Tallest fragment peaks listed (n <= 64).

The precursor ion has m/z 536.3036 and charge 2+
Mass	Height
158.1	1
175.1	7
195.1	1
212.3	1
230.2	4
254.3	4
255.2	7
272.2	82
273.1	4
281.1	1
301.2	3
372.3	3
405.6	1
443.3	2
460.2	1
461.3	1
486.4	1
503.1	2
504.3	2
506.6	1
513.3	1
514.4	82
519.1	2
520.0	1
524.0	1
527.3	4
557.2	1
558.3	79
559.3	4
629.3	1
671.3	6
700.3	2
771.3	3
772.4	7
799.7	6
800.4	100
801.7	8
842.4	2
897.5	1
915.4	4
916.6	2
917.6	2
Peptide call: [TMT6plex]-AAADLEPR, secure, 99%
Monoisotopic mass: 1070.5923 Da | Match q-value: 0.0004 | Protein: Uncharacterized protein (PAPYR_9687, A0ABQ8U7T9) | Taxon: Paratrimastix pyriformis | Measured neutral mass: 1070.593 Da | Residues the ladder does not order: none
Peak labels: 175.1 [y1]; 254.3 [y2-H2O]; 255.2 [y2-NH3]; 272.2 [y2]; 301.2 [b1]; 372.3 [b2]; 443.3 [b3]; 514.4 [y4]; 527.3 [precursor-H2O++]; 558.3 [b4]; 559.3 [b4 isotope]; 671.3 [b5]; 771.3 [y7]; 772.4 [a6]; 800.4 [b6]

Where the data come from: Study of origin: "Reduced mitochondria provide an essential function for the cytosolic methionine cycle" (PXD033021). The sample analysed here came from Paratrimastix pyriformis. Recorded for this sample: material: cells; tmt channels: differential centrifugation subcellular fractions (LOPIT). Enzyme: trypsin. How were the spectra acquired? On Orbitrap Fusion, using CID. The fragment scans are low resolution (about ±0.5 m/z).